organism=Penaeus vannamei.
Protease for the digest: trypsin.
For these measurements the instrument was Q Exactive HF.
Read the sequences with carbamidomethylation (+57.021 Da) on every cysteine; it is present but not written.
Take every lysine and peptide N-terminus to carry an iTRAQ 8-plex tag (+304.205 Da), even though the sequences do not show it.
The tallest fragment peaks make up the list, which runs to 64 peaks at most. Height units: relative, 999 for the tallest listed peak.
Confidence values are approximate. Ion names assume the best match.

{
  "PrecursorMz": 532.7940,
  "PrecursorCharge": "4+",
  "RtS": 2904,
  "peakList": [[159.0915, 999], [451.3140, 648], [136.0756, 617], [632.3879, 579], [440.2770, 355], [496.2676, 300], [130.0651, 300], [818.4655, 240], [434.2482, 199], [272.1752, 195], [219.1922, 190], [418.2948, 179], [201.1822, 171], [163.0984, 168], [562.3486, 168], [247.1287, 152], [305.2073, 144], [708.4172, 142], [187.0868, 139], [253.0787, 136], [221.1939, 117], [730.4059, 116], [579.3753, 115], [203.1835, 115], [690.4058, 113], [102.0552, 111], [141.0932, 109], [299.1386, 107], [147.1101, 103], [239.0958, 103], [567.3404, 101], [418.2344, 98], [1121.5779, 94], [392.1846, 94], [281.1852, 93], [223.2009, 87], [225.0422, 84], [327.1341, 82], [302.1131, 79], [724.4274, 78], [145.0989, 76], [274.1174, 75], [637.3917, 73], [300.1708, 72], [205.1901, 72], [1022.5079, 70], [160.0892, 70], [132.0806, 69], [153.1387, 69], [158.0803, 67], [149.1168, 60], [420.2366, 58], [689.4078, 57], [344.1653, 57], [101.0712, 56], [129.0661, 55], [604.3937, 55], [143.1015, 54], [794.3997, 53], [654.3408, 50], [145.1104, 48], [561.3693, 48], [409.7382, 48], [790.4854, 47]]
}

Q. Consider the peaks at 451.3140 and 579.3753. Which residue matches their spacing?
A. Observed 128.0613, residue mass 128.0586, matched to glutamine (Q).

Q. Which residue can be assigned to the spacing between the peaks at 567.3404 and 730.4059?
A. The gap equals 163.0655 and corresponds to tyrosine (Y), which has a residue mass of 163.0633.

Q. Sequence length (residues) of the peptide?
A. Residues: 11.

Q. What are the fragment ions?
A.
- 451.3140: y1+
- 579.3753: y2+
- 708.4172: y3+
- 567.3404: b2+
- 730.4059: b3+
- 1121.5779: b6+
- 562.3486: y2-NH3+
- 690.4058: y3-H2O+
- 101.0712: Q immonium
- 102.0552: E immonium
- 136.0756: Y immonium
- 159.0915: W immonium

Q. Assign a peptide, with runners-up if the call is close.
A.
1) VYYYLDWIEQK (very high)

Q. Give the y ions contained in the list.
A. y1, y2 and y3.

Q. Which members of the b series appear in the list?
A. b2, b3 and b6.